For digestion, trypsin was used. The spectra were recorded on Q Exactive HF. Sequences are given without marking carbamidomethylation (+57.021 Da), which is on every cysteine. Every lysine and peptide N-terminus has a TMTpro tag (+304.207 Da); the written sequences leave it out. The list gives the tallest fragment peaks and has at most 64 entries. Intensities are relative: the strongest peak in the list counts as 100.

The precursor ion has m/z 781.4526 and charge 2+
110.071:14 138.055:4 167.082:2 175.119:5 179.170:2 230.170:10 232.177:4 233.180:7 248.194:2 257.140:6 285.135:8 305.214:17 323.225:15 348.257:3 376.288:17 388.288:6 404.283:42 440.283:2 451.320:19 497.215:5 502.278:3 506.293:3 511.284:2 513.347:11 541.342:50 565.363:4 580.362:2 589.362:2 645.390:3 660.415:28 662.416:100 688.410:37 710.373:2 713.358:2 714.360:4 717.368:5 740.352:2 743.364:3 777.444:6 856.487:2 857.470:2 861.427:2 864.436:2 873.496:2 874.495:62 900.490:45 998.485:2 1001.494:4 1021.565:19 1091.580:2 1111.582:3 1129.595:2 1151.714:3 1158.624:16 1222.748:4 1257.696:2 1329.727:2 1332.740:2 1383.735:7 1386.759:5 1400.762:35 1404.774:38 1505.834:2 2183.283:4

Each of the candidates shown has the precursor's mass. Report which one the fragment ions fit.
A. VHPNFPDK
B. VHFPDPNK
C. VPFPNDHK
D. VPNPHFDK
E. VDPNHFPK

Answer: B, VHFPDPNK.

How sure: firm
Ion assignments:
662.416 → y3+
874.495 → y5+
541.342 → b2+
900.490 → b5+
404.283 → b1+
688.410 → b3+
660.415 → a3+
1021.565 → y6+
451.320 → y1+
305.214 → tag ion
376.288 → a1+
1158.624 → y7+
110.071 → immonium H
513.347 → a2+
285.135 → internal HF
777.444 → y4+
257.140 → internal HF-CO
497.215 → internal HFPD
565.363 → y2+
502.278 → y6-H2O++
1111.582 → b7+
645.390 → y3-NH3+
511.284 → y6++
857.470 → y5-NH3+
856.487 → y5-H2O+